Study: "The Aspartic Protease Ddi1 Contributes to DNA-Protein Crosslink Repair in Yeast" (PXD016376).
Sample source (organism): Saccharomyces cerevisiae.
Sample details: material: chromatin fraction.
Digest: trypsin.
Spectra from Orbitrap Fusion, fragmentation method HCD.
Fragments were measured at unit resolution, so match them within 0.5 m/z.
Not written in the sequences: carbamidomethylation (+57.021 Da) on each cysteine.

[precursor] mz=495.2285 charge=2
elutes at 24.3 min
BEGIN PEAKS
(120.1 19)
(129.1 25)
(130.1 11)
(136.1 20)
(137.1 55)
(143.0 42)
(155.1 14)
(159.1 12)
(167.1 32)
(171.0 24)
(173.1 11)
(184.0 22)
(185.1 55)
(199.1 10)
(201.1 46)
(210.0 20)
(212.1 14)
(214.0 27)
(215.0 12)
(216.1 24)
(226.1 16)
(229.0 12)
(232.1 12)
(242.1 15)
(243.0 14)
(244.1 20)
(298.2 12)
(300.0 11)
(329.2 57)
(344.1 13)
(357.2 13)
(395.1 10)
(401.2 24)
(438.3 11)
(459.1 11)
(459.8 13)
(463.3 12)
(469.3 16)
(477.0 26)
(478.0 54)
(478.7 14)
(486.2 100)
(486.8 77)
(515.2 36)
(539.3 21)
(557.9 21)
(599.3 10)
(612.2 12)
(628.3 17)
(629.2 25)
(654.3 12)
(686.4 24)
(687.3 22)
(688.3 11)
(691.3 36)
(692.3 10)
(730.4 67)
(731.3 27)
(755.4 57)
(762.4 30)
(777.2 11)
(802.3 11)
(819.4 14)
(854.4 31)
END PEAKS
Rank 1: QMTNWGSR[Label:13C(6)15N(4)], probability 99%
PTMs: a heavy SILAC label on R8; Elemental formula: C34[13C]6H62N10[15N]4O13S; Precursor error: +0.0 ppm; Cleavages seen: 5 of 7; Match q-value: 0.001; Protein match: Citrate/oxoglutarate carrier protein (YHM2, Q04013); Location: 182-189
Ions assigned:
mz,ion
185.1,y1 +R[Label:13C(6)15N(4)]
329.2,y3 +GS
515.2,y4 +W
629.2,y5 +N
730.4,y6 +T
167.1,y1-H2O
242.1,b2-H2O
344.1,b3-NH3
232.1,a2
486.2,parent-H2O++
159.1,immonium W
731.3,y6 M+1